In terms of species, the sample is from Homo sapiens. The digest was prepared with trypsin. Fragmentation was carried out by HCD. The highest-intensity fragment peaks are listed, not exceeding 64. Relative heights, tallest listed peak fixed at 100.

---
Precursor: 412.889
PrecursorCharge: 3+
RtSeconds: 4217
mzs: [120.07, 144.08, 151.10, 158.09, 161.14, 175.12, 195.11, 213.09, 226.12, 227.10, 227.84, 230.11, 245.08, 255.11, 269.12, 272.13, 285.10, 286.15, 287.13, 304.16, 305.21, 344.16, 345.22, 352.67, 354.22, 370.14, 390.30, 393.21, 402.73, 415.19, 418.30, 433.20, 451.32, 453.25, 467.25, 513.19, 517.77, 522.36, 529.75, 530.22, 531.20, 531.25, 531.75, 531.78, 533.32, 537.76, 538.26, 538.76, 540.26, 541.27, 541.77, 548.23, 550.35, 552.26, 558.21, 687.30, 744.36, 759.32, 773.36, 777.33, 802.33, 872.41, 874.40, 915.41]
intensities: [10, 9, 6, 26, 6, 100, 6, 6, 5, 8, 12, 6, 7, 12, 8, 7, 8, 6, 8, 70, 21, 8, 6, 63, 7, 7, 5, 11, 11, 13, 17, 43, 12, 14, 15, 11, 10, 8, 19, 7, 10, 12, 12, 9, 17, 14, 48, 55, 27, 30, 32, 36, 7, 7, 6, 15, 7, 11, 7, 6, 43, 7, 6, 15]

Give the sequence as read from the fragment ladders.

The precursor, m/z 412.889 with charge state 3+, has neutral mass 1235.645 Da.

y series from the C-terminal end, starting value H2O + H+ (19.018):
y1 175.12: +156.10 = R
y2 304.16: +129.04 = E
y3 433.20: +129.04 = E
y4 548.23: +115.03 = D
Mass difference, last y ion to MH+: 688.42 = an unresolved gap

b series, N-terminal end first, starting from the mass of a proton (1.007):
b1 418.30: +417.29 = L/I with the terminal +304.21
b2 533.32: +115.02 = D

b 533.32 plus y 548.23 differs from the neutral mass plus two protons by 156.11 = R

It matches [TMTpro]-LDRDEER, which is 1235.643 Da by calculation. The ladders do not distinguish L from I.

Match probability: 0.99
Peaks accounted for:
158.09 → y1-NH3+
175.12 → y1+
245.08 → int DE
272.13 → int DR
286.15 → y2-H2O+
287.13 → y2-NH3+
304.16 → y2+
305.21 → tag ion
344.16 → y5-NH3++
345.22 → b3++
352.67 → y5++
390.30 → a1+
402.73 → b4++
415.19 → y3-H2O+
418.30 → b1+
433.20 → y3+
467.25 → b5++
530.22 → y4-H2O+
531.20 → y4-NH3+
531.78 → b6++
533.32 → b2+
548.23 → y4+
687.30 → y5-NH3+
802.33 → y6-NH3+